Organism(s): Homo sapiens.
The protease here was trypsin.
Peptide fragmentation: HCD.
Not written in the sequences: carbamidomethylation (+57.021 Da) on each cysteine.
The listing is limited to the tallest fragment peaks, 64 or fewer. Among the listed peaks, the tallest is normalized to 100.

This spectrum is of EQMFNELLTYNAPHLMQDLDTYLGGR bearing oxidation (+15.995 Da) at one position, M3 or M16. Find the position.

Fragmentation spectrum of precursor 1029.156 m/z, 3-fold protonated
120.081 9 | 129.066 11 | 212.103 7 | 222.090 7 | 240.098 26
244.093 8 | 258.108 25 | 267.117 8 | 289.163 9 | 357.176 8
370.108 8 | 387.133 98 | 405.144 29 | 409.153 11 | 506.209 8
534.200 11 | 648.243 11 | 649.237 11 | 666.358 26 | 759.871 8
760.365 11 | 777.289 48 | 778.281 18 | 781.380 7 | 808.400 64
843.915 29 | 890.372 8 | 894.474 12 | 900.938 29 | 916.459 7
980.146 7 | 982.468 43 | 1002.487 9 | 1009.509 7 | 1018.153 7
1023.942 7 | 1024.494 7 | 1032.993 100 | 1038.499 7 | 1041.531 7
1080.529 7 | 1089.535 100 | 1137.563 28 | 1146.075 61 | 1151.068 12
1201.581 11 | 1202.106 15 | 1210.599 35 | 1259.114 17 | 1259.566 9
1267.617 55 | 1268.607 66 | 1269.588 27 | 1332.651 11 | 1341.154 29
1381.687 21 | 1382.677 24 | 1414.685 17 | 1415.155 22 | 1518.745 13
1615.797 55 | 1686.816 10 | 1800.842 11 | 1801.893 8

M3, not M16, is consistent with y18 2+ at 1032.993, y19 2+ at 1089.535 and y11 at 1268.607. EQM[Oxidation]FNELLTYNAPHLMQDLDTYLGGR, modified at M3.

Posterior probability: 99%
Fragment matches: imm(F) 120.081; b2-H2O 240.098; internal NE 244.093; b2 258.108; y3 289.163; internal NEL 357.176; b3-H2O 387.133; b3 405.144; internal M[Oxidation]FN 409.153; b4-H2O 534.200; b5-H2O 648.243; b5-NH3 649.237; y6 666.358; y13 2+ 759.871; y13 2+ 13C 760.365; b6-H2O 777.289; b6-NH3 778.281; y7 781.380; y14 2+ 808.400; y15 2+ 843.915; b7-H2O 890.372; y8 894.474; y16 2+ 900.938; y17 2+ 982.468; y9 1009.509; y18-NH3 2+ 1024.494; y18 2+ 1032.993; y19-H2O 2+ 1080.529; y19 2+ 1089.535; y10 1137.563; y20 2+ 1146.075; y21-H2O 2+ 1201.581; y21 2+ 1210.599; y22-NH3 2+ 1259.114; y22 2+ 1267.617; y11 1268.607; y23-NH3 2+ 1332.651; y23 2+ 1341.154; y12 1381.687; y24-CH4SO 2+ 1382.677; y24 2+ 1414.685; y13 1518.745; y14 1615.797; y15 1686.816